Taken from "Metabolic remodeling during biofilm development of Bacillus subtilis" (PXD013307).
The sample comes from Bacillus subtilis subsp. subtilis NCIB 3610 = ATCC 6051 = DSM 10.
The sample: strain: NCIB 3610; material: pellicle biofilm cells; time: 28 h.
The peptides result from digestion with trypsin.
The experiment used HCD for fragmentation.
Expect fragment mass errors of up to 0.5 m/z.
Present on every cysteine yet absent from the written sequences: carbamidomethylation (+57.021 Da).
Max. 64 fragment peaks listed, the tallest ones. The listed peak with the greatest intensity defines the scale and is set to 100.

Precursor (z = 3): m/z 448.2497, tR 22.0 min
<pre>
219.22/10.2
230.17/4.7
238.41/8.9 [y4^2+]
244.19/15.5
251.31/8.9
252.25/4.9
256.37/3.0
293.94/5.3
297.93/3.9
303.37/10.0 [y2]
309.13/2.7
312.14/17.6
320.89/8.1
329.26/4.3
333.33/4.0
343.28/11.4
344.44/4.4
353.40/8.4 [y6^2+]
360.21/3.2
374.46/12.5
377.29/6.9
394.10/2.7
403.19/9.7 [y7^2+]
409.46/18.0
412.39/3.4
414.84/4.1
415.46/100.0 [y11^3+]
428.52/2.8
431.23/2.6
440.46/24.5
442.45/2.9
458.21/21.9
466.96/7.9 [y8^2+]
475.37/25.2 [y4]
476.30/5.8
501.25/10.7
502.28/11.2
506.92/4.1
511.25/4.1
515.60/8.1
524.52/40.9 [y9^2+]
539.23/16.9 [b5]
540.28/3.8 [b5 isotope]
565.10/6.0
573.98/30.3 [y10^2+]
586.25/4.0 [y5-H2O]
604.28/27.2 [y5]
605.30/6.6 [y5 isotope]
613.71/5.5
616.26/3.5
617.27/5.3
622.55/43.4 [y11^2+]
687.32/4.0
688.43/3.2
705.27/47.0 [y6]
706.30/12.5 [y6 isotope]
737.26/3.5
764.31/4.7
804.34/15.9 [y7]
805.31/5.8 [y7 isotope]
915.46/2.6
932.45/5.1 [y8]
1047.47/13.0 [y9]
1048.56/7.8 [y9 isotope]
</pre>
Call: VPVDQVTETAKR
Reliability: secure, 99%
Close rivals: none found
PTMs: none | Formula: C57H99N17O20 | Precursor error: +1.5 ppm | Matched intensity: 60% | Bond coverage: 9 of 11 | Protein: Nitrogen regulatory PII-like protein (nrgB, Q07428)